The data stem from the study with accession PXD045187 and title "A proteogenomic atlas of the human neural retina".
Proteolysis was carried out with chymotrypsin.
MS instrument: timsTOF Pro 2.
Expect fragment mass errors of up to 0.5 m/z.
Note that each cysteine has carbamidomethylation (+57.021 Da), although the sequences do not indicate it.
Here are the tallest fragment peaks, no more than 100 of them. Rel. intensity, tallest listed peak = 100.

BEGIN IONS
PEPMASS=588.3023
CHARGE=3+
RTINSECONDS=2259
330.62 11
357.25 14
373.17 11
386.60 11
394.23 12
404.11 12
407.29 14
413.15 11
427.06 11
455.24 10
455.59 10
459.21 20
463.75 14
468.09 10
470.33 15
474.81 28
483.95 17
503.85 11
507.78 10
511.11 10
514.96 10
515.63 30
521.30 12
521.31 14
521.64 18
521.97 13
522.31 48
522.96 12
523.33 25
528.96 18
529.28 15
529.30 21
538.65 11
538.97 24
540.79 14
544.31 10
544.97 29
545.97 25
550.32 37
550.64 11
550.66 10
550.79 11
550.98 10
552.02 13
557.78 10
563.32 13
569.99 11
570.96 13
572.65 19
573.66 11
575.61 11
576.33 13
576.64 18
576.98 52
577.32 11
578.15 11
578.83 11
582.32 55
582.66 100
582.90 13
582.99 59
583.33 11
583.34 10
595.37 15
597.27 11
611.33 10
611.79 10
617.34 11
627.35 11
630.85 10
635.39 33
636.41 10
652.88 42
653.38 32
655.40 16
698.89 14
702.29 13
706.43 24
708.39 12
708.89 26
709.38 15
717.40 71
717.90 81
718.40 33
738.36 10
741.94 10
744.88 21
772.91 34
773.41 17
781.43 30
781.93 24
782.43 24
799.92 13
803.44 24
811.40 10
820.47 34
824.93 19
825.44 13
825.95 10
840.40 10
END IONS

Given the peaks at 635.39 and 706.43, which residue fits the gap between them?
The step is 71.04; alanine (A) has residue mass 71.04 and matches it.

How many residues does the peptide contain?
The peptide has 16 residues.

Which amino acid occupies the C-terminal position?
Phenylalanine [F].

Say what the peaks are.
y3 +KLF: 407.29
y4 +D: 522.31
y5 +I: 635.39
y6 +A: 706.43
y7 +N: 820.47
y11++: 652.88
y12++ +E: 717.40
y14+++ +SQ: 550.32
b5: 459.21
b7 +DQ: 702.29
precursor-H2O+++: 582.66
y5 13C: 636.41

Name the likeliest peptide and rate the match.
GGSQEDQIKNAIDKLF [confident]

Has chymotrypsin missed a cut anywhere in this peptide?
1, namely after L15.

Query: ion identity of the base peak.
m/z 582.66 is due to precursor-H2O+++, that is, the whole peptide after loss of water.

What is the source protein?
Transaldolase (TALDO1, P37837), residues 73 to 88.

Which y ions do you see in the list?
y3, y4, y5, y6, y7, y11, y12 and y14.